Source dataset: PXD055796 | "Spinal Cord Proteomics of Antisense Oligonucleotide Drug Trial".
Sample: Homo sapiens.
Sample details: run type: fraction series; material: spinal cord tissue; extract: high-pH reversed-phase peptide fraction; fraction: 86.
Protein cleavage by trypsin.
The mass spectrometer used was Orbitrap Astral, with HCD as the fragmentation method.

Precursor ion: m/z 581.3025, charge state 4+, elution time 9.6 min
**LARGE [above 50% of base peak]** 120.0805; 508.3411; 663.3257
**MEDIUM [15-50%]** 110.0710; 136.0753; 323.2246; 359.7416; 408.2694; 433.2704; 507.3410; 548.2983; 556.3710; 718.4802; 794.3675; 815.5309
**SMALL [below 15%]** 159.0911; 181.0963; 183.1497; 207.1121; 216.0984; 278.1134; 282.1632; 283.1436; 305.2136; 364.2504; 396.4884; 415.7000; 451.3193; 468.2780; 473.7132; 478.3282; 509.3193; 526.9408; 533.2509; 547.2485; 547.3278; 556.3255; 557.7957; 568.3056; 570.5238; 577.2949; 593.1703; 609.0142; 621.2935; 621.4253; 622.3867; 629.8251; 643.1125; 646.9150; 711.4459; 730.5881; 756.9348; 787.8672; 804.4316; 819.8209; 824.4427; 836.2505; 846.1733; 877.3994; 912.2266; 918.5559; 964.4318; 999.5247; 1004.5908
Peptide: [TMTpro]-QDDMTSFYNTPPLGK[TMTpro] (secure)
Molecular formula: C91[13C]14H162N20[15N]4O32S
Bonds covered: 9 of 14
Organism: Homo sapiens
Measured neutral mass: 2321.181 Da
Stretches of unproven order: T5-T10
Annotated peaks: 120.0805 F immonium, 136.0753 Y immonium, 216.0984 NT internal, 278.1134 YN internal, 305.2136 cleaved tag, 359.7416 y(4)^2, 408.2694 y(5)^2, 433.2704 b(1), 451.3193 y(1), 508.3411 y(2), 548.2983 b(2), 621.4253 y(3), 663.3257 b(3), 718.4802 y(4), 794.3675 b(4), 815.5309 y(5), 877.3994 b(5)-18, 964.4318 b(6)-18